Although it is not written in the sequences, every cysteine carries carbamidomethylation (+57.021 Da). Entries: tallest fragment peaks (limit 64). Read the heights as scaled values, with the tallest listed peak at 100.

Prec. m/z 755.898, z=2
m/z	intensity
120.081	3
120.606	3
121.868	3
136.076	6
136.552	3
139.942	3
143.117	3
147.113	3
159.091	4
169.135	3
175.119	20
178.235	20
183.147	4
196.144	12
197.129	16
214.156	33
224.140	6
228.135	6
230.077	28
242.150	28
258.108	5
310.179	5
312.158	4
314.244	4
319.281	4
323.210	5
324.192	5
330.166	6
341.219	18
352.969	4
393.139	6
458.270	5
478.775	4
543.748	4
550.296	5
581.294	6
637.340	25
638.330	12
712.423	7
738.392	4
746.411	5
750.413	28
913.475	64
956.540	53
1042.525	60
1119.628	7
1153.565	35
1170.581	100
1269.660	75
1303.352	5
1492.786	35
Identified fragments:
- imm F, 120.081
- imm Y, 136.076
- y1+, 175.119
- a2+, 214.156
- b2-H2O+, 224.140
- internal-VQ, 228.135
- b2+, 242.150
- internal-QE, 258.108
- b3-H2O+, 323.210
- b3-NH3+, 324.192
- b3+, 341.219
- y4+, 550.296
- b5-NH3+, 581.294
- y5+, 637.340
- y6+, 750.413
- y7+, 913.475
- y8+, 1042.525
- y9-NH3+, 1153.565
- y9+, 1170.581
- y10+, 1269.660
Match: QLVQEYLSVFER (0.99)
Modified residues: none
Chemical formula: C69H107N17O21
Monoisotopic mass: 1509.7827 Da
Intensity explained: 66%
Backbone bonds with an ion: 8 of 11
Observed mass: 1509.781 Da
Order taken from the database: Q1-L2, V9-E11

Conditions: Species listed for the study: Spodoptera frugiperda and Trichoplusia ni. Recorded for this sample: strain: High Five; material: cells; extract: tryptic peptides, high pH reversed-phase prefractionated; method: MaxQuant Andromeda peak list, HCD FTMS. Enzymatic digestion was performed using trypsin. Charge deconvolution was applied to those fragments whose charge was readable.